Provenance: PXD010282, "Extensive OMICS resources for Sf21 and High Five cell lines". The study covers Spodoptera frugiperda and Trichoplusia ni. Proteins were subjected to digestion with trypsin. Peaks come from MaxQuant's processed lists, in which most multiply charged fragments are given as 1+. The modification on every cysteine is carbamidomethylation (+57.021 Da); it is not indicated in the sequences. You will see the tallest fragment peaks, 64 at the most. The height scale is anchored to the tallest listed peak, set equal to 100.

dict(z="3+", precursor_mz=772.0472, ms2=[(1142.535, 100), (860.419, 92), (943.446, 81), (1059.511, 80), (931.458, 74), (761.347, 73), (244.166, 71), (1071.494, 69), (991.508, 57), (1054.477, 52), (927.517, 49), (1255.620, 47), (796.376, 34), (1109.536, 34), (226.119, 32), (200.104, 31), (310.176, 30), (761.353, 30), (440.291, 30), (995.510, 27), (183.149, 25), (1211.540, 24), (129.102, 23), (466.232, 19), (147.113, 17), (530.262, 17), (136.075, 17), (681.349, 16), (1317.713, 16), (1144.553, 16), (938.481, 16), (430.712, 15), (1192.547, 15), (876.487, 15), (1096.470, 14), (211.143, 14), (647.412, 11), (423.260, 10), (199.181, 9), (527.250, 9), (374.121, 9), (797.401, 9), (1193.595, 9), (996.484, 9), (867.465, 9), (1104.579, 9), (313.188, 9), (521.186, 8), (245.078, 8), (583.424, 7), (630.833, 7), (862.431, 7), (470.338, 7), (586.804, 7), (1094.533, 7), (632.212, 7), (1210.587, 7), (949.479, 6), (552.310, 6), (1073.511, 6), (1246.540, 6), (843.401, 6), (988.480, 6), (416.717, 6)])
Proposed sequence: KEVM(ox)QEVAQLAQFDEELYK
Conf.: 99%
Monoisotopic mass: 2313.1199 Da
Precursor mass error: -0.0 ppm
Explained intensity: 62%
Order not fixed by the main ion series: K1-E6
Marked peaks: y(1)-H2O = 129.102, imm Y = 136.075, y(1) = 147.113, int(AQ) = 200.104, int(DE) = 245.078, y(2) = 310.176, int(AQL) = 313.188, int(DEE) = 374.121, y(3) = 423.260, b(7)++ = 430.712, b(8)++ = 466.232, int(FDEE) = 521.186, y(8)-H2O++ = 527.250, b(9)++ = 530.262, y(4) = 552.310, b(10)++ = 586.804, y(5) = 681.349, b(6) = 761.347, y(6) = 796.376, b(7)-NH3 = 843.401, b(7) = 860.419, b(8) = 931.458, y(7) = 943.446, b(9)-CH4SO = 995.510, y(8)-NH3 = 1054.477, b(9) = 1059.511, y(8) = 1071.494, y(9) = 1142.535, y(10) = 1255.620